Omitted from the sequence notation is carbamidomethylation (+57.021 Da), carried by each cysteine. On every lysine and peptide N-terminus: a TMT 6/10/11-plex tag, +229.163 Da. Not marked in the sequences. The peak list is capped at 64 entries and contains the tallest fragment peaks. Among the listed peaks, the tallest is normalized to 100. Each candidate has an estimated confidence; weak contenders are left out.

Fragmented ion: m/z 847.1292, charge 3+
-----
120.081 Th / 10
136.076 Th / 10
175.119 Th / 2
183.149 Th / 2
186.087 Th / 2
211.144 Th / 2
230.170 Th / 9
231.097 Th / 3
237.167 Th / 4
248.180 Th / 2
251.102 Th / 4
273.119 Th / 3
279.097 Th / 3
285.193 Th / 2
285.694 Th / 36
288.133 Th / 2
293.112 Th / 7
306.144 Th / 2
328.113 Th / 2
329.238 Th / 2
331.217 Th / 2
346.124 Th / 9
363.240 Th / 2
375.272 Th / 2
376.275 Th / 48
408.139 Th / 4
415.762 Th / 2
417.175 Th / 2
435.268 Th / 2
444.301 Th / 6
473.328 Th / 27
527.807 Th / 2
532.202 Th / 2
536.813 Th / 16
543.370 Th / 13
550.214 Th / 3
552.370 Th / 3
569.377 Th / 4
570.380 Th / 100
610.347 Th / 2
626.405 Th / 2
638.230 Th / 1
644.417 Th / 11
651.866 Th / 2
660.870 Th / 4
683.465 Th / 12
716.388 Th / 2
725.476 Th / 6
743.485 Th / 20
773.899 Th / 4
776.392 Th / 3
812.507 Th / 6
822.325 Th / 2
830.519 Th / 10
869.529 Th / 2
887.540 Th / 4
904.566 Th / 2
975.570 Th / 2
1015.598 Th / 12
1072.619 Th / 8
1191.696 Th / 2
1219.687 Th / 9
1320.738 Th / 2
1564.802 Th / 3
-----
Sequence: TIVTVSGQGFTEDYELPPK [0.99]
Elemental formula: C110[13C]8H185N23[15N]2O36
Calculated mass: 2538.3623 Da
Error: +1.4 ppm
Explained intensity: 87%
Bonds covered: 17 of 18
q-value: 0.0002
Protein match: Putative glutamine transport system permease protein GlnP (DQK91_19225, A0A6P1ZBD2)
Residues: 80-98
Assignments:
mz,ion
120.081,imm F
136.076,imm Y
183.149,internal LP-CO
186.087,internal GQ
211.144,internal LP
230.170,intact tag
231.097,internal TE
237.167,y2++
251.102,internal DY-CO
273.119,internal SGQ
279.097,internal DY
285.694,y3++
288.133,internal GFT-H2O
293.112,internal YE
306.144,internal GFT
328.113,internal TED-H2O
331.217,b1+
346.124,internal TED
376.275,y1+
408.139,internal EDY
444.301,b2+
473.328,y2+
543.370,b3+
552.370,y3-H2O+
570.380,y3+
626.405,b4-H2O+
644.417,b4+
683.465,y4+
725.476,b5-H2O+
743.485,b5+
812.507,y5+
830.519,b6+
869.529,b7-H2O+
887.540,b7+
975.570,y6+
1015.598,b8+
1072.619,b9+
1191.696,a10+
1219.687,b10+
1320.738,b11+
1564.802,b13+

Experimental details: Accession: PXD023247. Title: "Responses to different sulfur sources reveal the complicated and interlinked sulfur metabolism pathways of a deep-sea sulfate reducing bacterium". The biological material was derived from Oceanidesulfovibrio marinus. Experimental condition: run type: fraction series; strain: CS1; material: cells. Enzyme: trypsin. Setup: Q Exactive Plus, HCD.